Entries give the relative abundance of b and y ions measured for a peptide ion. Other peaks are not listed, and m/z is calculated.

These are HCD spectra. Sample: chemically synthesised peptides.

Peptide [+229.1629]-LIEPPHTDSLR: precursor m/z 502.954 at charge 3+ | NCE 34
[585.381 100] (b3)
[591.310 36] (y5)
[461.741 30] (y8++)
[456.338 27] (b2)
[728.369 22] (y6)
[375.235 19] (y3)
[825.421 17] (y7)
[343.254 13] (b1)
[413.214 12] (y7++)
[364.688 10] (y6++)
[682.434 10] (b4)
[175.119 9] (y1)
[490.262 9] (y4)
[458.776 6] (b6++)
[566.814 5] (b8++)
[922.474 5] (y8)
[610.330 3] (b9++)
[509.300 2] (b7++)

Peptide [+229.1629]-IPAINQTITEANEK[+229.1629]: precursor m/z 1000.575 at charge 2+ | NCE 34
[343.254 100] (b1)
[1657.896 34] (y13)
[920.489 30] (y6)
[829.452 24] (y13++)
[690.398 22] (y4)
[376.276 19] (y1)
[1134.620 17] (y8)
[1376.722 16] (y10)
[511.344 13] (b3)
[624.428 13] (b4)
[619.361 12] (y3)
[1033.573 12] (y7)
[819.441 11] (y5)
[505.318 9] (y2)
[967.577 6] (b7)
[1262.679 6] (y9)
[738.471 5] (b5)
[866.530 5] (b6)
[1080.661 5] (b8)
[1489.806 5] (y11)
[1310.752 4] (b10)
[440.307 3] (b2)
[1181.709 2] (b9)
[1381.789 2] (b11)

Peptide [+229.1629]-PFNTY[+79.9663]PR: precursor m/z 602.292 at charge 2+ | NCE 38
[175.119 100] (y1)
[689.382 91] (b4)
[272.172 62] (y2)
[588.334 52] (b3)
[932.412 41] (b5)
[474.291 38] (b2)
[730.292 35] (y5)
[616.249 29] (y4)
[877.360 26] (y6)
[515.201 18] (y3)
[327.223 4] (b1)

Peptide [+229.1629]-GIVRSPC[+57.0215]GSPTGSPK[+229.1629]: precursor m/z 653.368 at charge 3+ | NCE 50
[400.276 100] (b2)
[473.328 85] (y2)
[287.192 56] (b1)
[499.344 54] (b3)
[376.276 38] (y1)
[617.382 15] (y4)
[560.361 12] (y3)
[328.226 11] (b4++)
[718.430 10] (y5)
[655.445 9] (b4)
[815.482 8] (y6)
[237.168 6] (y2++)
[572.311 5] (b9++)
[528.795 3] (b8++)
[371.742 2] (b5++)
[420.269 2] (b6++)
[671.361 2] (b11++)
[1143.614 2] (b9)
[699.872 1] (b12++)
[1056.582 1] (b8)
[1303.651 1] (y11)

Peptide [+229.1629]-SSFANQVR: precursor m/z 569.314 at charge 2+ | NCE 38
[175.119 100] (y1)
[622.340 47] (b4)
[551.303 46] (b3)
[864.441 41] (b6)
[736.383 37] (b5)
[821.426 20] (y7)
[404.234 16] (b2)
[317.202 15] (b1)
[963.510 15] (b7)
[516.289 14] (y4)
[587.326 10] (y5)
[274.187 7] (y2)
[402.246 4] (y3)

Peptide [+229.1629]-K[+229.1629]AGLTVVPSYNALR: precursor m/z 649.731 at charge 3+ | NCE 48
[465.313 100] (b5++)
[358.247 96] (b3++)
[175.119 86] (y1)
[414.789 75] (b4++)
[514.847 36] (b6++)
[820.431 32] (y7)
[329.736 19] (b2++)
[294.218 17] (b1++)
[587.428 16] (b1)
[564.381 15] (b7++)
[723.378 15] (y6)
[715.487 14] (b3)
[828.571 13] (b4)
[288.203 10] (y2)
[929.618 10] (b5)
[473.283 8] (y4)
[636.346 8] (y5)
[658.465 7] (b2)
[919.500 5] (y8)
[1028.687 4] (b6)
[1018.568 3] (y9)
[1119.616 2] (y10)
[656.424 1] (b9++)